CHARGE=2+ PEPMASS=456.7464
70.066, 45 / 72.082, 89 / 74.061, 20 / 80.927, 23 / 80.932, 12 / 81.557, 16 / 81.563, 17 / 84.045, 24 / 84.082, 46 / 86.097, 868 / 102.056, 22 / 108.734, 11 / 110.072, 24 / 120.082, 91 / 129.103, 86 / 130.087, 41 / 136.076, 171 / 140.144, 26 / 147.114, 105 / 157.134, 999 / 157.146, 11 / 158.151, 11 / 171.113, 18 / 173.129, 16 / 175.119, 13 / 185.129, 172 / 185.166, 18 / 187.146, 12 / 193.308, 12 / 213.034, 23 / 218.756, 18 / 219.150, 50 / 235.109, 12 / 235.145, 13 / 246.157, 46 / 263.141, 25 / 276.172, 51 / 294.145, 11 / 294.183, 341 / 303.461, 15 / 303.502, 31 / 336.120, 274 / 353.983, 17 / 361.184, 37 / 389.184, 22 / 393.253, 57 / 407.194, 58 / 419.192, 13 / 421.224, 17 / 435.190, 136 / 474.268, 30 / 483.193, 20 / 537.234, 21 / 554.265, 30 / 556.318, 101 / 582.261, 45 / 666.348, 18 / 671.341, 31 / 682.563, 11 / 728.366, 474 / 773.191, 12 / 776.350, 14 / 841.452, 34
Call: ALGDYVFK [0.99]
Modifications: none
Molecular formula: C44H65N9O12
Calculated mass: 911.4753 Da
Matched intensity: 83%
Bonds covered: 7 of 7
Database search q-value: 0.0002
Neutral mass: 911.478 Da
Fragment matches:
70.066, 45 ? / 72.082, 89 imm. V / 74.061, 20 ? / 80.927, 23 ? / 80.932, 12 ? / 81.557, 16 ? / 81.563, 17 ? / 84.045, 24 ? / 84.082, 46 imm. K-NH3 / 86.097, 868 imm. L/I / 102.056, 22 ? / 108.734, 11 ? / 110.072, 24 ? / 120.082, 91 imm. F / 129.103, 86 y1-H2O / 130.087, 41 y1-NH3 / 136.076, 171 imm. Y / 140.144, 26 ? / 147.114, 105 y1 / 157.134, 999 a2 / 157.146, 11 ? / 158.151, 11 ? / 171.113, 18 internal LG / 173.129, 16 ? / 175.119, 13 ? / 185.129, 172 b2 / 185.166, 18 ? / 187.146, 12 ? / 193.308, 12 ? / 213.034, 23 ? / 218.756, 18 ? / 219.150, 50 ? / 235.109, 12 ? / 235.145, 13 internal YV-CO / 246.157, 46 ? / 263.141, 25 internal YV / 276.172, 51 y2-H2O / 294.145, 11 ? / 294.183, 341 y2 / 303.461, 15 ? / 303.502, 31 ? / 336.120, 274 internal GDY / 353.983, 17 ? / 361.184, 37 ? / 389.184, 22 ? / 393.253, 57 y3 / 407.194, 58 ? / 419.192, 13 ? / 421.224, 17 y7++ / 435.190, 136 internal GDYV / 474.268, 30 ? / 483.193, 20 ? / 537.234, 21 ? / 554.265, 30 ? / 556.318, 101 y4 / 582.261, 45 ? / 666.348, 18 ? / 671.341, 31 y5 / 682.563, 11 ? / 728.366, 474 y6 / 773.191, 12 ? / 776.350, 14 ? / 841.452, 34 y7

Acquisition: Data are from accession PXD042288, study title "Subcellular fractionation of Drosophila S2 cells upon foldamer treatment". Sample origin: Drosophila melanogaster. The study examines how synthetic foldamers that mimic double-stranded DNA affect the chromatin-bound proteome, with a focus on interference with the origin recognition complex. Drosophila cells were grown with 10 µM foldamer or without foldamer for 48 h, then separated into subcellular fractions for proteomic comparison. Sample details: material: cultured cells; medium: Schneider's Drosophila medium; time: 48 h. Proteins were subjected to digestion with trypsin. Instrument and fragmentation method: Q Exactive HF, HCD.